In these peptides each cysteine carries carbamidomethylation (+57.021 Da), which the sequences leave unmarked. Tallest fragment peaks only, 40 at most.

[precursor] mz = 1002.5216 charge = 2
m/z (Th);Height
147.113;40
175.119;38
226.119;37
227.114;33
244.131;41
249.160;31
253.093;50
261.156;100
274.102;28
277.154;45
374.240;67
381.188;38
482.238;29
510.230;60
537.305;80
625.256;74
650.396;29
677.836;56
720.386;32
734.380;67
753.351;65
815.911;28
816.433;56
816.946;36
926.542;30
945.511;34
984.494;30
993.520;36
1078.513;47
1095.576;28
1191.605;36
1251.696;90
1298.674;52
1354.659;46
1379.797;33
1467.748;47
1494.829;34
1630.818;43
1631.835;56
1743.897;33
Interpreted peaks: y1 +K = 147.113, y2 +N = 261.156, y3 +L = 374.240, y4 +Y = 537.305, y5 +L = 650.396, y7 +IY = 926.542, y10 +PLD = 1251.696, y11 +K = 1379.797, y12 +D = 1494.829, y13++ +H = 816.433, b3 +DGT = 274.102, b5 +VH = 510.230, b6 +D = 625.256, b7 +K = 753.351, b10 +PLD = 1078.513, b11 +I = 1191.605, b12 +Y = 1354.659, b12++ = 677.836, b13 +L = 1467.748, b13++ = 734.380, b14 +Y = 1630.818, b14++ = 815.911, b15 +L = 1743.897, y2-NH3 = 244.131, a5 = 482.238, precursor-H2O++ = 993.520, int IY-CO = 249.160, int HD = 253.093, int IY = 277.154, int HDK = 381.188, b14 isotope = 1631.835
Top hit: DGTVHDKPLDIYLYLNK
Chance of being right: 0.99
Not ruled out: nothing close
Elemental formula: C92H142N22O28
Precursor mass error: -3.9 ppm
Bonds covered: 12 of 16
Order not fixed by the main ion series: D1-T3, P8-D10

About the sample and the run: Material from Pocillopora acuta was analysed. Peptides were generated by digestion with trypsin. Spectra were acquired by HCD fragmentation; the instrument was Q Exactive HF.